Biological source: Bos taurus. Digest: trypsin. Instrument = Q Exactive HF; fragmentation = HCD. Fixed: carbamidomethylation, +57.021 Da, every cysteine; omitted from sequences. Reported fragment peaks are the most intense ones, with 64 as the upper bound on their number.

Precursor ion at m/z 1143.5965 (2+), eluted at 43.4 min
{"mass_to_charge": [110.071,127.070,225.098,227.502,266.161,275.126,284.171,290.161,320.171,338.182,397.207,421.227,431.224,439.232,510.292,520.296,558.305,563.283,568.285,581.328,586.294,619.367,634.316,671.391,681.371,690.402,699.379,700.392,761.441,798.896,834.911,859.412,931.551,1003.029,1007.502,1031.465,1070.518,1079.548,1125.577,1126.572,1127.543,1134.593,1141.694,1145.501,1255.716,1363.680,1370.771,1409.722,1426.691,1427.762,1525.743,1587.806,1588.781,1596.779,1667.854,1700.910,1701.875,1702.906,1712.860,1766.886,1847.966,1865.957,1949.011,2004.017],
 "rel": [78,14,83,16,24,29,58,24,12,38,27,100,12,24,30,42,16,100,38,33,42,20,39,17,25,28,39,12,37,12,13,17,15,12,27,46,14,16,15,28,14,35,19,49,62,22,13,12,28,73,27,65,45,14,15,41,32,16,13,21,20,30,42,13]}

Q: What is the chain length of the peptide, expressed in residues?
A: 22 residues.

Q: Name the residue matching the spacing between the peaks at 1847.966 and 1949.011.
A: Spacing 101.045 -> threonine (T), residue mass 101.048.

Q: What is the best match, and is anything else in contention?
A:
#1 HSITFLCGDGGPLAVAAVVHHK, probability 99%

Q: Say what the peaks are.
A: y3 421.227, b2 225.098, Imm-H 110.071, y15 1427.762, y16 1587.806, y13 1255.716, y2 284.171, b11 1145.501, b9 1031.465, b5 586.294, y4 520.296, y19 1949.011, y17 1700.910, b6 699.379, b5-H2O 568.285, b3 338.182, y7 761.441, precursor-H2O^2 1134.593, b19 1865.957, HH internal 275.126, y6 690.402, b14 1426.691, b15 1525.743, b6-H2O 681.371, b4 439.232, y2-H2O 266.161, b18 1766.886, y5 619.367, y18 1847.966, y11 1141.694, a6 671.391, b7 859.412, a5 558.305, y9 931.551, b16 1596.779, y14 1370.771, b3-H2O 320.171, b16^2 798.896

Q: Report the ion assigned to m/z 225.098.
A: mz=225.098; ion=b2; description=the first 2 residues (HS), charge 1+

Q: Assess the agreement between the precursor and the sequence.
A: The theoretical value, m/z 1143.5942, yields a relative error of +2.0 ppm.